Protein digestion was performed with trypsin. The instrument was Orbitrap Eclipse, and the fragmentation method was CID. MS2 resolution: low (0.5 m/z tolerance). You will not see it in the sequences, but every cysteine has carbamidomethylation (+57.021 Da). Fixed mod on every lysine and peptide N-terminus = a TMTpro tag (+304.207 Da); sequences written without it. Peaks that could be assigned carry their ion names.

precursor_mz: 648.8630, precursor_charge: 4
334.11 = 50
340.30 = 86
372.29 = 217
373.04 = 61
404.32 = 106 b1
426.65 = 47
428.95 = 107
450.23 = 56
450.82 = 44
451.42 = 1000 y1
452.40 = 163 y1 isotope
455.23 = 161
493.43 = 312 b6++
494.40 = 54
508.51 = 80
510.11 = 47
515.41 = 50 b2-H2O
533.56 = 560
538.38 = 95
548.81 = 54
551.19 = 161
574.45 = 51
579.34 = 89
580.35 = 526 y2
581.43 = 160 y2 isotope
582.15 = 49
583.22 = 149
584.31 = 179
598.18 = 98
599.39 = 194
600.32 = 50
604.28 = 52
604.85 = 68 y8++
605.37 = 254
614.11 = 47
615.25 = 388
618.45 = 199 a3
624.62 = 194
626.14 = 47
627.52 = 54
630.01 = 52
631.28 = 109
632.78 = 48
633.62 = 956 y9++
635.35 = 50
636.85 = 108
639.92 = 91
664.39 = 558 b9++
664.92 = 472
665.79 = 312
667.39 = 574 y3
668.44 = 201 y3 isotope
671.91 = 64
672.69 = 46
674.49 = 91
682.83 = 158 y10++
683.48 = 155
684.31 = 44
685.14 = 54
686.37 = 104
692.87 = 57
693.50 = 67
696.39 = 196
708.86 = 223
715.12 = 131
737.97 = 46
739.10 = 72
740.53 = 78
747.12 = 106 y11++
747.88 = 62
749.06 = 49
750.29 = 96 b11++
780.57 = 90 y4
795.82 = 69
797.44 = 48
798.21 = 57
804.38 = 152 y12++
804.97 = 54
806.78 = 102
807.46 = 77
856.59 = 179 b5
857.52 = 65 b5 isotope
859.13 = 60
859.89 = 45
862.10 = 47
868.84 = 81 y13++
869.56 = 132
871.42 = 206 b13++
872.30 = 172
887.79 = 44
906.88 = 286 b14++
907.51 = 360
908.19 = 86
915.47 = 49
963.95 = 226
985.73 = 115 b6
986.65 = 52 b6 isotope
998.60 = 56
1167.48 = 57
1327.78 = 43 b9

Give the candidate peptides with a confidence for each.
- VELPLEDQVGDLEALSEK, 99%

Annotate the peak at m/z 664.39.
m/z 664.39 represents b9++, namely the first 9 residues (VELPLEDQV), charge 2+.